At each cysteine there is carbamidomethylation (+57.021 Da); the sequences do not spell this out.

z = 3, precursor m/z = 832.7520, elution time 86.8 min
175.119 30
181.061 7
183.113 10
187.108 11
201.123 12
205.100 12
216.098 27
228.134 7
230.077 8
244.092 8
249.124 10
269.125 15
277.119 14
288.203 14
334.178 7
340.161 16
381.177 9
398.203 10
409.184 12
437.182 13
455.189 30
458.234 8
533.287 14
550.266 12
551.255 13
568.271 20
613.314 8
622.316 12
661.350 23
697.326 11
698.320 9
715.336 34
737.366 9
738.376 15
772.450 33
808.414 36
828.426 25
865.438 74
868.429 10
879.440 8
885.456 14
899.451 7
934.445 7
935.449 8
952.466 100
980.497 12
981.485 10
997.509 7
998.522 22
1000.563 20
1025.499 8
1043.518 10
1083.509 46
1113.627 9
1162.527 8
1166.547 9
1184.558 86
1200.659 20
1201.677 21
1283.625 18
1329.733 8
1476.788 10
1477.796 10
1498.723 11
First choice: VAPGNADLFISQVTMSGFQNMLR
How sure: 99%
Runners-up: nothing close
Elemental formula: C109H174N30O33S2
Calculated mass: 2495.2301 Da
Precursor mass error: +1.6 ppm
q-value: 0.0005
Neutral mass: 2495.234 Da
Fragment annotation:
175.119 30 y(1)
181.061 7 none
183.113 10 IS-H2O internal
187.108 11 none
201.123 12 IS internal
205.100 12 none
216.098 27 SQ internal
228.134 7 QV internal
230.077 8 none
244.092 8 none
249.124 10 none
269.125 15 PGN internal
277.119 14 none
288.203 14 y(2)
334.178 7 none
340.161 16 APGN internal
381.177 9 none
398.203 10 none
409.184 12 none
437.182 13 none
455.189 30 PGNAD internal
458.234 8 none
533.287 14 y(4)
550.266 12 none
551.255 13 none
568.271 20 PGNADL internal
613.314 8 none
622.316 12 none
661.350 23 y(5)
697.326 11 none
698.320 9 none
715.336 34 none
737.366 9 none
738.376 15 b(8)
772.450 33 none
808.414 36 y(6)
828.426 25 none
865.438 74 y(7)
868.429 10 b(9)-NH3
879.440 8 none
885.456 14 b(9)
899.451 7 none
934.445 7 none
935.449 8 y(8)-NH3
952.466 100 y(8)
980.497 12 none
981.485 10 none
997.509 7 none
998.522 22 b(10)
1000.563 20 none
1025.499 8 none
1043.518 10 none
1083.509 46 y(9)
1113.627 9 none
1162.527 8 none
1166.547 9 y(10)-H2O
1184.558 86 y(10)
1200.659 20 none
1201.677 21 none
1283.625 18 y(11)
1329.733 8 none
1476.788 10 none
1477.796 10 none
1498.723 11 y(13)
Apparently also in the isolation window: SVFESLDIGWQLLR, 2+, precursor 831.95. Ions: 187.108: b(2), 334.178: b(3), 772.450: y(6), 1000.563: y(8), 1476.788: y(12)

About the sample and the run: The digest was prepared with trypsin. Precursor fragmentation: HCD.